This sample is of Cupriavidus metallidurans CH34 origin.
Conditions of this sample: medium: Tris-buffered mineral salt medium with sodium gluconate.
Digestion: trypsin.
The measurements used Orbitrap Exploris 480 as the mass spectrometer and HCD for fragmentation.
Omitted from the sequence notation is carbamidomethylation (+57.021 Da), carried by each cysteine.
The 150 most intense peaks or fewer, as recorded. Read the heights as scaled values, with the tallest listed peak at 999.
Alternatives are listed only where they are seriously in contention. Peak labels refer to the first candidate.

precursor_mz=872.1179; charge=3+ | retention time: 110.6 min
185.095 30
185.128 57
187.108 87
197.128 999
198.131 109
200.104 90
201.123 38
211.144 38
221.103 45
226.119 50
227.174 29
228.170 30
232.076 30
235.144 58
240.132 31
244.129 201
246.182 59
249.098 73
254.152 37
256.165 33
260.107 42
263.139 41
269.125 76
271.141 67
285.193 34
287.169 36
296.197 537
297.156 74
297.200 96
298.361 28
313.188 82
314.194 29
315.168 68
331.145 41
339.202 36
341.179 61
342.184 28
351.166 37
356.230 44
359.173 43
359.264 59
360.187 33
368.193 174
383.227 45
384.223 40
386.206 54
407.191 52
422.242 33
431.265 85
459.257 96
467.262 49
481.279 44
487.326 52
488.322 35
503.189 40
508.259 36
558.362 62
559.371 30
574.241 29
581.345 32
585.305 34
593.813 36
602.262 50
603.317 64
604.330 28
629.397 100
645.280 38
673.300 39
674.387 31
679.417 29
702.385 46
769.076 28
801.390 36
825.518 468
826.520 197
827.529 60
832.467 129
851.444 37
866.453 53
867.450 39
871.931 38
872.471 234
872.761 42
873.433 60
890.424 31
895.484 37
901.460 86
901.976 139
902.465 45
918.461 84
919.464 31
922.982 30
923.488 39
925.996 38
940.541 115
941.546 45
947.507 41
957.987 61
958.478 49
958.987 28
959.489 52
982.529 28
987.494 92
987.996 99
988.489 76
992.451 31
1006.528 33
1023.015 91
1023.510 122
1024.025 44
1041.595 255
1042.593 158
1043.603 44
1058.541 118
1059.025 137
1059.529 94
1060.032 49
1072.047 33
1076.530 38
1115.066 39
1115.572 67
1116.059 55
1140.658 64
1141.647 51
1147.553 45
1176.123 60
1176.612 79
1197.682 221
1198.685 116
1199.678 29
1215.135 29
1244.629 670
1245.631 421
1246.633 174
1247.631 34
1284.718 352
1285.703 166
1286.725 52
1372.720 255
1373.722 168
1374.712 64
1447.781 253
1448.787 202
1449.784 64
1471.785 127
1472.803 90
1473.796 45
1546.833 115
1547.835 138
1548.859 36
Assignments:
  187.108 b2
  200.104 int GAA
  226.119 b3-H2O
  244.129 b3
  256.165 int AAL
  287.169 a4
  297.156 b4-H2O
  313.188 int GAAL
  314.194 int GAAL iso1
  315.168 b4
  331.145 int ACV
  359.173 int CVV
  368.193 b5-H2O
  386.206 b5
  481.279 b6-H2O
  488.322 y4
  832.467 y7
  866.453 parent-NH3³⁺
  901.460 y16²⁺
  918.461 b20-H2O²⁺
  947.507 y8
  987.494 y18²⁺
  987.996 y18²⁺ iso1
  988.489 y18²⁺ iso2
  1023.015 y19²⁺
  1023.510 y19²⁺ iso1
  1058.541 y20²⁺
  1076.530 y9
  1115.066 y21²⁺
  1115.572 y21²⁺ iso1
  1244.629 y11
  1245.631 y11 iso1
  1246.633 y11 iso2
  1247.631 y11 iso3
  1372.720 y12
  1373.722 y12 iso1
  1471.785 y13
Possible sequences:
1) SVGAALAAGN(deam)ACVVKPAEDACLSLLR: highly likely, 90%
Modifications: deamidation on N10
Elemental formula: C110H188N32O37S2
Precursor error: +2.5 ppm
Intensity explained: 31%
Backbone bonds with an ion: 15 of 25
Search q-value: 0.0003
Protein match: Gamma-Glu-gamma-aminobutyraldehyde dehydrogenase, NAD(P)H-dependent (puuC, Q1LQL3)
Position in protein: 158-183
Protein's organism: Cupriavidus metallidurans